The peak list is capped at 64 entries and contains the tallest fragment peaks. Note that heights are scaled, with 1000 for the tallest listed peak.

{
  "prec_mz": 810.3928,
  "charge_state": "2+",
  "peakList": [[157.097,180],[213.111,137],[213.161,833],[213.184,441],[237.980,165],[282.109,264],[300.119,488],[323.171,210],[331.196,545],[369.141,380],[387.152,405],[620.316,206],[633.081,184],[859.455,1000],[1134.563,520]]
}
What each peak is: 331.20 [y3 +PSK], 620.32 [y6 +TST], 859.46 [y9 +PAA], 1134.56 [y12 +SST], 300.12 [b3 +PSD], 387.15 [b4 +S], 282.11 [b3-H2O], 369.14 [b4-H2O], 157.10 [a2]
Leading candidate: PSDSVSSTPAATSTPSK
Assignment confidence: high
PTMs: none; Error: +1.5 ppm; Matched intensity: 67%; Bonds covered: 6 of 16; Protein match: Cip1-interacting zinc finger protein (CIZ1, Q9ULV3); Location: 572-588; Taxon: Homo sapiens

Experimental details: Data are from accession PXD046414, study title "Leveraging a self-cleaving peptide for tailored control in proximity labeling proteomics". The sample was prepared from Homo sapiens. Conditions of this sample: material: cells; extract: streptavidin pull-down of biotinylated proteins. Proteolytic enzyme: trypsin. The spectra were recorded on Q Exactive HF. Multiply charged fragments may be listed at their singly charged m/z, since the data were charge-deconvoluted.